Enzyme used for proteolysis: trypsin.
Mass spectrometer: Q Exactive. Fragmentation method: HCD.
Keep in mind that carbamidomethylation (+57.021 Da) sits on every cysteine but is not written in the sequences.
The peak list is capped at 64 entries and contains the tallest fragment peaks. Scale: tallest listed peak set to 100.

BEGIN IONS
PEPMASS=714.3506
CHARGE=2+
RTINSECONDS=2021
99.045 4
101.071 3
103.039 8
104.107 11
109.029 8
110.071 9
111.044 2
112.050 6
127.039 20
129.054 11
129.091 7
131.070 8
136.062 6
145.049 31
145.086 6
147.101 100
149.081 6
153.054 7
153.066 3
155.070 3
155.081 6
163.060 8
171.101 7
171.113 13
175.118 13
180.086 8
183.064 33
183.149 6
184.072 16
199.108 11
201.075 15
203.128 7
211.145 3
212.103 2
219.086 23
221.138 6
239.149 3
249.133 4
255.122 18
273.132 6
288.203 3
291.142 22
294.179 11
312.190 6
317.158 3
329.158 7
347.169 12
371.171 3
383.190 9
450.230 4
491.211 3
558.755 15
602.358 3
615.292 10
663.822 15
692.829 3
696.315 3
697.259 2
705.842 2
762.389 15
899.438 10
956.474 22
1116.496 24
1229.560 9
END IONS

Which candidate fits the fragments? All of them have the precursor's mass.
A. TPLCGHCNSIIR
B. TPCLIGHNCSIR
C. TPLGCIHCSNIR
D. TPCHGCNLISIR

A, TPLCGHCNSIIR. Number of matched b and y ions: 13 for A, 6 for B, 10 for C and 5 for D.

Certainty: 99%
Peak identities: 110.071 imm H, 171.113 a2, 175.118 y1, 199.108 b2, 288.203 y2, 294.179 b3-H2O, 312.190 b3, 371.171 PLC internal, 450.230 y7²⁺, 558.755 y9²⁺, 602.358 y5, 615.292 y10²⁺, 663.822 y11²⁺, 705.842 p-NH3²⁺, 762.389 y6, 899.438 y7, 956.474 y8, 1116.496 y9